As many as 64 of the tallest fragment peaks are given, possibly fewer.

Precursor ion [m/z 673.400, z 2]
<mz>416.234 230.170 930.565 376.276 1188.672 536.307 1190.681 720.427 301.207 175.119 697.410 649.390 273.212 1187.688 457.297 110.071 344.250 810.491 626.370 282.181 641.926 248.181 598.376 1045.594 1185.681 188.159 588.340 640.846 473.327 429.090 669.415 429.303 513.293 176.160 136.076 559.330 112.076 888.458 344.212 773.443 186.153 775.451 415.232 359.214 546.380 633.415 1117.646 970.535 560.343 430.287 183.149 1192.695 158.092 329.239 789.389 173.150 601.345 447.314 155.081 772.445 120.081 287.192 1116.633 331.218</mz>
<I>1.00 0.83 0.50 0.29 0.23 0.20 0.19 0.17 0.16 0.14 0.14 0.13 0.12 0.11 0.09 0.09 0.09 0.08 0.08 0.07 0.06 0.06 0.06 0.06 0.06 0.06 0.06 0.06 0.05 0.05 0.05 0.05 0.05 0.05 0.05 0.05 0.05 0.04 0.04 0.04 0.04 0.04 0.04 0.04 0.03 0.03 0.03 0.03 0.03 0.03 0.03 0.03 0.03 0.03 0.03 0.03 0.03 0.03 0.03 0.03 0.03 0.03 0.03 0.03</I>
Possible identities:
* [TMT6plex]-ADPLALC[Carbamidomethyl]K[TMT6plex], probability 99%
Elemental formula: C54[13C]8H106N12[15N]2O16S; Calculated mass: 1344.7841 Da; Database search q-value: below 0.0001; Protein match: G protein-regulated inducer of neurite outgrowth 1 (Gprin1, A0A8I6AJM0); Residues: 462-469; Measured neutral mass: 1344.785 Da; Residues whose order the peaks leave open: P3-L4
Assignments: intact tag at 230.170; a1 at 273.212; internal PLA at 282.181; b1 at 301.207; y1 at 376.276; b2 at 416.234; y2 at 536.307; a4 at 598.376; b4 at 626.370; y3 at 649.390; a5 at 669.415; b5 at 697.410; y4 at 720.427; b6 at 810.491; y6 at 930.565; y7 at 1045.594

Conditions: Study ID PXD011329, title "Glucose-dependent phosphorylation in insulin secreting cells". Origin (species): Rattus norvegicus. Enzymatic digestion was performed using trypsin. Which instrument? LTQ Orbitrap Elite.